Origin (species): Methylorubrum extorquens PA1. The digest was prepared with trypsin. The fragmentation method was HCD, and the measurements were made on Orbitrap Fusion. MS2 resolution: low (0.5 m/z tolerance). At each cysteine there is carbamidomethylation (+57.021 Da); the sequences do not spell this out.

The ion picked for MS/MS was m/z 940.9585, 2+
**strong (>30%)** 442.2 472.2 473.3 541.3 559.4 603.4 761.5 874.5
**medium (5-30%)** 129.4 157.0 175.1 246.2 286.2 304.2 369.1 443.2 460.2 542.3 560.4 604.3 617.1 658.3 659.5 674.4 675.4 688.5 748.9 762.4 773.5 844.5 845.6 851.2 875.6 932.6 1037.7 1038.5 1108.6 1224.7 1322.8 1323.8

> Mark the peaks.
y1 175.1, y2 246.2, b4-H2O 442.2, b4-H2O iso1 443.2, b4 460.2, y4 472.2, y4 iso1 473.3, b5-H2O 541.3, b5-H2O iso1 542.3, b5 559.4, b5 iso1 560.4, y5 603.4, y5 iso1 604.3, b6 658.3, y6 674.4, y6 iso1 675.4, y7 761.5, b7 773.5, b8 844.5, y8 874.5, y8 iso1 875.6, y9 1037.7, y9 iso1 1038.5, y10 1108.6, y12 1322.8, y12 iso1 1323.8

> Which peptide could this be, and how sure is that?
1. (carb)-ISDTVVDAYLSAMPEAR (probable, 90%)

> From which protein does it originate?
S-adenosylmethionine synthase (metK, A9W731), residues 25 to 41.